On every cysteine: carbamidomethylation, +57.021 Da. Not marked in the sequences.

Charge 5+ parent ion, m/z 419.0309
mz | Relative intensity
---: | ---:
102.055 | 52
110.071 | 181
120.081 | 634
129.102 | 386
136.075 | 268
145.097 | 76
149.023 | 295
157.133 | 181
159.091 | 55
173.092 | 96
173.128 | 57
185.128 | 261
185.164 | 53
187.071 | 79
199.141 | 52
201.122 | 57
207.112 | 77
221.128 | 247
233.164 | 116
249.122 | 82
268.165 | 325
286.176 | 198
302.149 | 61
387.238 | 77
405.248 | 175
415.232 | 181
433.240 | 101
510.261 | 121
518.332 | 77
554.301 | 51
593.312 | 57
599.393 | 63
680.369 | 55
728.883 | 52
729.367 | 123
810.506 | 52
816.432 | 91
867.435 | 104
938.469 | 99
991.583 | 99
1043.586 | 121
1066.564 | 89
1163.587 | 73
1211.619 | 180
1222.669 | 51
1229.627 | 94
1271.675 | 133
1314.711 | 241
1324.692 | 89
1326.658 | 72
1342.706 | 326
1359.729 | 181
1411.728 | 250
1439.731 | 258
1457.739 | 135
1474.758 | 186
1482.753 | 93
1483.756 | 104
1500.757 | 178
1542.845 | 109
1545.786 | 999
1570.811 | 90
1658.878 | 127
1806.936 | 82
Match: IATFIADHIRHHAKYLNA - 90%
Modifications: none
Theoretical neutral mass: 2090.1174 Da
Precursor error: +0.4 ppm
Neutral mass: 2090.118 Da
Fragment annotation: 110.071 (imm(H)); 120.081 (imm(F)); 136.075 (imm(Y)); 145.097 (internal AT-CO); 157.133 (a_2); 173.092 (internal AT); 185.128 (b_2); 187.071 (y_2-NH3); 221.128 (internal TF-CO); 249.122 (internal TF); 268.165 (b_3-H2O); 286.176 (b_3); 405.248 (a_4); 415.232 (b_4-H2O); 433.240 (b_4); 680.369 (y_11++); 728.883 (y_12-H2O++); 729.367 (y_12-NH3++); 816.432 (y_7); 1222.669 (y_10); 1342.706 (y_11-NH3); 1359.729 (y_11); 1457.739 (y_12-NH3); 1474.758 (y_12); 1545.786 (y_13); 1658.878 (y_14)

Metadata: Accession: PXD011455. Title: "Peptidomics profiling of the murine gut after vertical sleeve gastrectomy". Organism(s): Mus musculus. Experimental condition: extract: 80% acetonitrile supernatant, HLB solid phase extraction, reduced and alkylated peptides. The peptides went into the measurement without being digested by a protease. Instrument for these spectra: Q Exactive.